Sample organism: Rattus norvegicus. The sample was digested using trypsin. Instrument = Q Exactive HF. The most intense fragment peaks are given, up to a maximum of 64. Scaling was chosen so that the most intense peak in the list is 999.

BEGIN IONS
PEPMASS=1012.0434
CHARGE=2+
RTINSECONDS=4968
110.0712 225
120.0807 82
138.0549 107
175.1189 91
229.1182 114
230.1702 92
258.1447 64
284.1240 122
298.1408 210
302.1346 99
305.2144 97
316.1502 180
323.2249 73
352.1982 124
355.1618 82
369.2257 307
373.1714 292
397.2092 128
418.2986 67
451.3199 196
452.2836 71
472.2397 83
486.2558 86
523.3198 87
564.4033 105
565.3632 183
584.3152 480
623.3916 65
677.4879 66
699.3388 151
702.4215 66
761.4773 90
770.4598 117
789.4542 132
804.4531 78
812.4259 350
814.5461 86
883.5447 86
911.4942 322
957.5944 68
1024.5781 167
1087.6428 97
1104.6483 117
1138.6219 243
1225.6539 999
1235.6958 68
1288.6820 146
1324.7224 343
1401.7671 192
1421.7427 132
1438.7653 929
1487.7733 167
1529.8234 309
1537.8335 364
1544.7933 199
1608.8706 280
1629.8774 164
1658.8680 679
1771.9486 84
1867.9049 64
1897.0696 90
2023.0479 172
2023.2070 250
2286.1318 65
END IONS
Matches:
* IDSVAVNVSNLVLDSQPPR (almost certain, 99%)
PTMs: none
Molecular formula: C87H147N25O30
Precursor error: -1.1 ppm
Backbone bonds with an ion: 14 of 18
Measured neutral mass: 2022.072 Da
Peaks accounted for: 175.1189 = y1, 369.2257 = y3, 584.3152 = y5, 699.3388 = y6, 812.4259 = y7, 911.4942 = y8, 1024.5781 = y9, 1138.6219 = y10, 1225.6539 = y11, 1438.7653 = y13, 1537.8335 = y14, 1608.8706 = y15, 229.1182 = b2, 316.1502 = b3, 486.2558 = b5, 352.1982 = y3-17, 298.1408 = b3-18, 397.2092 = b4-18, 258.1447 = int SVA, 284.1240 = int DSV-18, 302.1346 = int DSV, 373.1714 = int DSVA